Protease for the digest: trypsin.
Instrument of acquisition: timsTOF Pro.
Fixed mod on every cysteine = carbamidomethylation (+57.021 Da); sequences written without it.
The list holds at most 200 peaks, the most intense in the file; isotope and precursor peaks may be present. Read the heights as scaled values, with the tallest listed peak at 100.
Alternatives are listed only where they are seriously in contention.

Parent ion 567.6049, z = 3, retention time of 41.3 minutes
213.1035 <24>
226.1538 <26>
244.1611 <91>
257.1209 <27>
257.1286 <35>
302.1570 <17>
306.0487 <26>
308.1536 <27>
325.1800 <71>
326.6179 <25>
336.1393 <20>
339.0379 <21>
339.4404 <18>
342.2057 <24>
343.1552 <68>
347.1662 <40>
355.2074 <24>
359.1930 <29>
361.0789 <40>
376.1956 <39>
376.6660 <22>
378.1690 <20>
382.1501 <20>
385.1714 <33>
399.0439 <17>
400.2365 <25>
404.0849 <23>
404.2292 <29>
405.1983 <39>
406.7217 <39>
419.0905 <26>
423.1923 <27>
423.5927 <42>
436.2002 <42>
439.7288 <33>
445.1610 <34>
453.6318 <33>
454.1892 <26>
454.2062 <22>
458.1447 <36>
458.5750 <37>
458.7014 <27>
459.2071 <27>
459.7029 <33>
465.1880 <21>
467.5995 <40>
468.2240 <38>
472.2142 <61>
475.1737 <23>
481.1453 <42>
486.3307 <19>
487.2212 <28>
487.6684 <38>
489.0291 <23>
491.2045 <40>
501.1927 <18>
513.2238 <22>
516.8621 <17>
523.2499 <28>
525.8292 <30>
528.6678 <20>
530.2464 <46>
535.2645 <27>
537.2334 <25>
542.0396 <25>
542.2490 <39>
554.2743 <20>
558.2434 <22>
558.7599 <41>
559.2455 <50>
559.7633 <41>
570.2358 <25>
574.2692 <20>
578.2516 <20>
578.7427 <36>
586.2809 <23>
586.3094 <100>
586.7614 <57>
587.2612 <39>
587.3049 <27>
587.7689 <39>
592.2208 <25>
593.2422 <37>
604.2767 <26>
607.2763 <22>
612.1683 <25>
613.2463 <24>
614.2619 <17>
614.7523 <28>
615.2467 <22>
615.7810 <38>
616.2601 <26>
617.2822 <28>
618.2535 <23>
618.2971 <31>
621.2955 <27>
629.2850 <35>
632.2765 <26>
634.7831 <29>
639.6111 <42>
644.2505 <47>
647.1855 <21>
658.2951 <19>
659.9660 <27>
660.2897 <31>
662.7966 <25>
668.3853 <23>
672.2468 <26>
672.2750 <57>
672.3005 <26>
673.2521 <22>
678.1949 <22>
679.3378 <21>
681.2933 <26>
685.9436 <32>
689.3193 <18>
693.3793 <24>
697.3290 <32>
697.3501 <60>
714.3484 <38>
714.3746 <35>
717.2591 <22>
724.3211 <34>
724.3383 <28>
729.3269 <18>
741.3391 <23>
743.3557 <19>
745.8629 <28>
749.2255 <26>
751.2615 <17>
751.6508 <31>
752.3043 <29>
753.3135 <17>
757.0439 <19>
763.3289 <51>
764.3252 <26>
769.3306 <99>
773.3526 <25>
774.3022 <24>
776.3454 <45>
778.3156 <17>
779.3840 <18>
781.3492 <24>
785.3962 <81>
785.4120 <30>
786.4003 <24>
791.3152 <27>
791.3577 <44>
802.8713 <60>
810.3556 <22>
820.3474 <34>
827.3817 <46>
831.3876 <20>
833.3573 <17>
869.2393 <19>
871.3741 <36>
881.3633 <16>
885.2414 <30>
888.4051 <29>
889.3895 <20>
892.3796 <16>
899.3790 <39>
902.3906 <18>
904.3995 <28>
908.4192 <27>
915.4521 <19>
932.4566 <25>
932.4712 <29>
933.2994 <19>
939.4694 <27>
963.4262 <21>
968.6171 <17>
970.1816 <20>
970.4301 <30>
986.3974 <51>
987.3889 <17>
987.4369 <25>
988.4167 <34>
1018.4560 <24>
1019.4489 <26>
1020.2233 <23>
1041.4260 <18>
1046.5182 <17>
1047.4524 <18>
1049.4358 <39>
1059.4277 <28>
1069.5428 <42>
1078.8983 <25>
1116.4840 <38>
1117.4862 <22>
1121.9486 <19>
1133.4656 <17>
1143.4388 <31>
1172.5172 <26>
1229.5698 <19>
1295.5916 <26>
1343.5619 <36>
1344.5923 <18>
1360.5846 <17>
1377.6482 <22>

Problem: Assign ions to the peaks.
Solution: 226.1538: y2-18; 244.1611: y2; 257.1209: AQG internal; 308.1536: b3-17; 325.1800: b3; 343.1552: GIGD internal; 347.1662: FAQ internal; 359.1930: y3; 385.1714: b6^2+; 445.1610: FCH internal; 458.7014: b7^2+; 459.2071: b7^2+ isotope; 535.2645: y10^2+; 558.2434: b9^2+; 578.2516: b10-17^2+; 586.3094: y6; 586.7614: b10^2+; 587.2612: b10^2+ isotope; 614.2619: b5-18; 632.2765: b5; 634.7831: b11-17^2+; 662.7966: b12-18^2+; 697.3501: y7-17; 714.3746: y7; 729.3269: b13^2+; 741.3391: a6; 752.3043: b6-17; 753.3135: b6-17 isotope; 769.3306: b6; 785.4120: y8; 899.3790: b7-17; 915.4521: y9-17; 932.4712: y9; 970.4301: b8-17; 987.4369: b8; 1069.5428: y10; 1172.5172: b10; 1229.5698: y11

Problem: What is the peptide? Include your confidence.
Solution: PNIFCHFAQGIGDPK 0.99

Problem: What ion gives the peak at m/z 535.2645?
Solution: It is y10^2+ at m/z 535.2645: the last 10 residues (HFAQGIGDPK), charge 2+.

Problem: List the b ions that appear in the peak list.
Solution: b3, b5, b6, b7, b8, b9, b10 and b13.

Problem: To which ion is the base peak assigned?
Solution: m/z 586.3094 corresponds to y6, i.e. the last 6 residues (GIGDPK), charge 1+.